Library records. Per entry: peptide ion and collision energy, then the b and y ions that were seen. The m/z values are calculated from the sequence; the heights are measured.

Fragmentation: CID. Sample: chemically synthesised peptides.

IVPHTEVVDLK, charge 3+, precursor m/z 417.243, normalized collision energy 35
147.113(1) [y1]
188.116(1) [y3^2+]
213.160(10) [b2]
224.139(1) [b4^2+]
237.650(1) [y4^2+]
260.197(5) [y2]
274.663(1) [b5^2+]
287.184(1) [y5^2+]
310.213(1) [b3]
339.184(1) [b6^2+]
375.224(1) [y3]
388.719(1) [b7^2+]
402.229(1) [y7^2+]
438.253(1) [b8^2+]
447.271(1) [b4]
470.759(1) [y8^2+]
474.292(1) [y4]
495.766(6) [b9^2+]
519.285(100) [y9^2+]
548.319(1) [b5]
552.308(1) [b10^2+]
568.819(1) [y10^2+]
573.361(1) [y5]
677.362(1) [b6]
702.403(1) [y6]
776.430(1) [b7]
803.451(1) [y7]
875.499(1) [b8]
940.510(1) [y8]
990.525(1) [b9]

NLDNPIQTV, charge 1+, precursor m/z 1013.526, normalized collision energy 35
343.161(2) [b3]
347.193(4) [y3]
457.204(15) [b4]
460.277(1) [y4]
554.257(12) [b5]
557.329(81) [y5]
667.341(57) [b6]
671.372(21) [y6]
786.399(4) [y7]
795.400(87) [b7]
896.447(100) [b8]
899.483(4) [y8]

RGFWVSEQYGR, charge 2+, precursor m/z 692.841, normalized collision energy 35
214.130(1) [b2]
232.140(4) [y2]
323.677(1) [b5^2+]
361.198(8) [b3]
367.193(1) [b6^2+]
370.172(1) [y6^2+]
395.204(8) [y3]
495.743(1) [b8^2+]
523.262(88) [y4]
547.278(19) [b4]
577.275(3) [b9^2+]
586.280(1) [y9^2+]
605.786(2) [b10^2+]
614.791(1) [y10^2+]
646.346(54) [b5]
652.305(10) [y5]
733.378(18) [b6]
739.337(35) [y6]
838.405(27) [y7]
862.421(100) [b7]
990.479(64) [b8]
1024.485(22) [y8]
1153.542(24) [b9]
1171.553(23) [y9]
1210.564(39) [b10]
1228.575(73) [y10]

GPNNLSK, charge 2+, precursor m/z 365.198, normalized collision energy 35
147.113(21) [y1]
155.081(15) [b2]
231.140(1) [y4^2+]
234.145(35) [y2]
269.124(8) [b3]
288.161(7) [y5^2+]
336.687(100) [y6^2+]
347.229(53) [y3]
383.167(7) [b4]
461.272(28) [y4]
496.251(17) [b5]
575.315(61) [y5]
583.283(18) [b6]
672.367(1) [y6]

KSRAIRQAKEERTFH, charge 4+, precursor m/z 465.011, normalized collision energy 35
156.077(14) [y1]
202.600(1) [y3^2+]
216.134(1) [b2]
222.140(1) [b4^2+]
230.450(1) [y5^3+]
278.682(1) [b5^2+]
280.651(10) [y4^2+]
280.844(10) [b7^3+]
303.145(1) [y2]
316.163(1) [y7^3+]
339.842(1) [y8^3+]
345.172(100) [y5^2+]
356.732(6) [b6^2+]
372.235(1) [b3]
390.235(1) [b10^3+]
404.193(3) [y3]
409.693(2) [y6^2+]
420.762(3) [b7^2+]
433.249(4) [b11^3+]
434.562(1) [y10^3+]
443.272(3) [b4]
456.280(49) [b8^2+]
473.741(1) [y7^2+]
485.283(4) [b12^3+]
495.936(3) [y12^3+]
518.966(2) [b13^3+]
520.328(17) [b9^2+]
547.969(4) [y13^3+]
556.357(5) [b5]
560.294(3) [y4]
576.980(11) [y14^3+]
584.849(65) [b10^2+]
649.370(4) [b11^2+]
651.339(1) [y10^2+]
689.337(1) [y5]
707.881(1) [y11^2+]
712.458(1) [b6]
727.421(1) [b12^2+]
743.400(1) [y12^2+]
777.945(1) [b13^2+]
818.379(2) [y6]
821.450(1) [y13^2+]
851.479(1) [b14^2+]
864.966(1) [y14^2+]
911.553(1) [b8]
946.474(1) [y7]
1297.734(1) [b11]

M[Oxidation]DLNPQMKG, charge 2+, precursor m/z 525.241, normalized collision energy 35
204.134(10) [y2]
232.120(1) [y4^2+]
263.070(27) [b2]
335.175(11) [y3]
376.154(40) [b3]
394.210(3) [y7^2+]
463.233(14) [y4]
487.725(12) [b8^2+]
490.197(63) [b4]
560.286(100) [y5]
587.249(2) [b5]
674.329(62) [y6]
715.308(10) [b6]
787.413(31) [y7]
846.348(31) [b7]
902.440(6) [y8]

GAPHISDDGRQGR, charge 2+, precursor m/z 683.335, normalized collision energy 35
226.119(3) [b3]
232.140(1) [y2]
344.678(5) [y6^2+]
360.199(6) [y3]
363.178(11) [b4]
397.177(1) [b8^2+]
402.191(2) [y7^2+]
445.707(2) [y8^2+]
476.262(35) [b5]
563.294(12) [b6]
570.779(3) [y10^2+]
573.322(100) [y5]
619.305(57) [y11^2+]
654.824(10) [y12^2+]
678.321(9) [b7]
688.349(5) [y6]
793.348(74) [b8]
803.375(9) [y7]
850.369(2) [b9]
890.407(7) [y8]
1003.492(1) [y9]
1006.470(3) [b10]
1134.529(4) [b11]
1140.550(2) [y10]
1191.550(6) [b12]
1237.603(1) [y11]

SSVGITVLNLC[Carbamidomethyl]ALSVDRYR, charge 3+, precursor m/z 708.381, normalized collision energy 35
247.645(1) [y3^2+]
274.140(1) [b3]
331.161(3) [b4]
338.182(1) [y2]
398.209(2) [y6^2+]
444.245(6) [b5]
454.751(1) [y7^2+]
490.270(1) [y8^2+]
494.283(1) [y3]
545.293(2) [b6]
570.285(2) [y9^2+]
609.310(2) [y4]
626.827(6) [y10^2+]
644.361(5) [b7]
683.848(16) [y11^2+]
740.390(35) [y12^2+]
757.445(1) [b8]
789.925(22) [y13^2+]
840.448(100) [y14^2+]
871.488(1) [b9]
893.480(1) [b17^2+]
908.495(1) [y7]
925.501(60) [y16^2+]
975.035(10) [y17^2+]
984.572(1) [b10]
1018.552(1) [y18^2+]
1139.563(1) [y9]
1144.603(1) [b11]
1215.640(1) [b12]
1252.647(1) [y10]
1328.724(1) [b13]
1514.825(1) [b15]
1629.852(1) [b16]

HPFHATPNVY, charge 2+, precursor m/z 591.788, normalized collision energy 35
182.081(6) [y1]
235.119(4) [b2]
281.150(2) [y2]
346.169(1) [b6^2+]
382.187(1) [b3]
395.193(1) [y3]
401.198(2) [y7^2+]
451.717(27) [b8^2+]
474.732(1) [y8^2+]
492.245(78) [y4]
501.251(100) [b9^2+]
519.246(2) [b4]
523.259(2) [y9^2+]
664.330(1) [y6]
691.331(20) [b6]
788.384(1) [b7]
801.389(4) [y7]
902.427(4) [b8]
948.457(3) [y8]
1001.495(7) [b9]
1045.510(3) [y9]

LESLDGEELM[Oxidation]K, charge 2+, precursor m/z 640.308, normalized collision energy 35
243.134(27) [b2]
294.148(6) [y2]
330.166(11) [b3]
333.162(1) [y5^2+]
361.673(1) [y6^2+]
407.232(8) [y3]
419.187(1) [y7^2+]
443.250(4) [b4]
475.729(1) [y8^2+]
536.275(17) [y4]
558.277(21) [b5]
583.766(5) [y10^2+]
615.298(1) [b6]
665.317(6) [y5]
722.339(48) [y6]
744.341(5) [b7]
837.366(62) [y7]
873.384(4) [b8]
950.450(17) [y8]
986.468(3) [b9]
1037.482(100) [y9]
1133.503(8) [b10]
1166.525(2) [y10]

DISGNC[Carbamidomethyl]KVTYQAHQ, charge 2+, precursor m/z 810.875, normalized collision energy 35
229.118(1) [b2]
284.135(14) [y2]
316.150(2) [b3]
355.172(10) [y3]
373.172(1) [b4]
388.174(1) [b7^2+]
483.231(10) [y4]
487.215(4) [b5]
488.232(1) [b9^2+]
567.772(4) [y9^2+]
569.763(1) [b10^2+]
624.793(8) [y10^2+]
646.294(25) [y5]
647.245(16) [b6]
653.304(19) [y11^2+]
669.311(8) [b12^2+]
696.820(44) [y12^2+]
737.841(100) [b13^2+]
747.342(67) [y6]
753.362(61) [y13^2+]
775.340(11) [b7]
846.410(28) [y7]
874.409(29) [b8]
974.505(14) [y8]
975.456(19) [b9]
1134.536(12) [y9]
1138.520(15) [b10]
1248.579(4) [y10]
1266.578(16) [b11]
1305.600(3) [y11]
1337.615(42) [b12]
1392.632(6) [y12]
1474.674(3) [b13]

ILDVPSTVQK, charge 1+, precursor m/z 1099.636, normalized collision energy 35
342.202(1) [b3]
374.240(2) [y3]
441.271(2) [b4]
475.287(5) [y4]
538.324(1) [b5]
562.320(3) [y5]
625.356(1) [b6]
659.372(100) [y6]
726.403(12) [b7]
758.441(83) [y7]
825.472(13) [b8]
873.468(17) [y8]
953.530(12) [b9]
986.552(3) [y9]

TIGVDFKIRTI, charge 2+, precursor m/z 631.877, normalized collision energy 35
215.139(8) [b2]
233.150(3) [y2]
272.160(11) [b3]
371.229(5) [b4]
381.213(1) [b7^2+]
389.251(22) [y3]
389.253(22) [y6^2+]
446.766(5) [y7^2+]
486.256(8) [b5]
496.300(7) [y8^2+]
502.335(22) [y4]
515.806(22) [b9^2+]
524.811(100) [y9^2+]
566.330(30) [b10^2+]
581.353(9) [y10^2+]
761.419(6) [b7]
777.498(26) [y6]
874.503(9) [b8]
892.525(32) [y7]
991.594(2) [y8]
1030.604(5) [b9]
1048.615(35) [y9]
1131.652(1) [b10]
1161.699(1) [y10]